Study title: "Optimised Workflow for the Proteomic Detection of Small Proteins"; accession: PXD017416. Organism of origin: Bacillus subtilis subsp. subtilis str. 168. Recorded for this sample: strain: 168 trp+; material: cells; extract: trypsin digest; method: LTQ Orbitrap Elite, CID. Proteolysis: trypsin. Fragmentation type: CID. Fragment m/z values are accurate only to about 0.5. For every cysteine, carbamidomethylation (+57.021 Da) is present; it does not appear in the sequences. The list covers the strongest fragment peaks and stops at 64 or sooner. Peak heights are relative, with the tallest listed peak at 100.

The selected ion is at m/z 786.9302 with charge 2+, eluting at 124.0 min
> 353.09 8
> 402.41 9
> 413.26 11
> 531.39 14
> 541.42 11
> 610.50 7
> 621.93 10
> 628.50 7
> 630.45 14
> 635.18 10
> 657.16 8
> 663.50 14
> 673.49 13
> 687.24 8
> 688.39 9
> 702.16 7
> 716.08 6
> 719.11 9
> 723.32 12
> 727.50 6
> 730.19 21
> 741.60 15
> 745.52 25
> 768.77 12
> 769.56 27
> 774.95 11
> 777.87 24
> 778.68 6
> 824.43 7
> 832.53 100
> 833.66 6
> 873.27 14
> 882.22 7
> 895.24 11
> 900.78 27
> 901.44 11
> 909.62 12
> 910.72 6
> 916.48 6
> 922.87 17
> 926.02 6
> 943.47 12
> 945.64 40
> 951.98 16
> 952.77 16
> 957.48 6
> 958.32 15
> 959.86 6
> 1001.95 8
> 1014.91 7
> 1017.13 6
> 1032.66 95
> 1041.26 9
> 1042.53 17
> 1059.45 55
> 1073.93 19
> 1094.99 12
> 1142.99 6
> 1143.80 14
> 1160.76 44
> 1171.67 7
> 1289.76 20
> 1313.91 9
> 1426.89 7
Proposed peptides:
1) IGIEQSLSDVEAALK | firm
Chemical formula: C68H117N17O25
Monoisotopic mass: 1571.8407 Da
Share of listed intensity explained: 49%
Bonds covered: 11 of 14
Protein match: UPF0180 protein YkuS (ykuS, O34783)
Protein positions: 5-19
Neutral mass: 1571.846 Da
Peak assignments: 402.41 y4, 413.26 b4, 531.39 y5, 541.42 b5, 610.50 b6-H2O, 628.50 b6, 630.45 y6, 702.16 y13(2+), 727.50 y7-H2O, 741.60 b7, 745.52 y7, 777.87 precursor-H2O(2+), 832.53 y8, 833.66 y8 iso1, 943.47 b9, 945.64 y9, 1032.66 y10, 1042.53 b10, 1160.76 y11, 1171.67 b11, 1289.76 y12, 1426.89 b14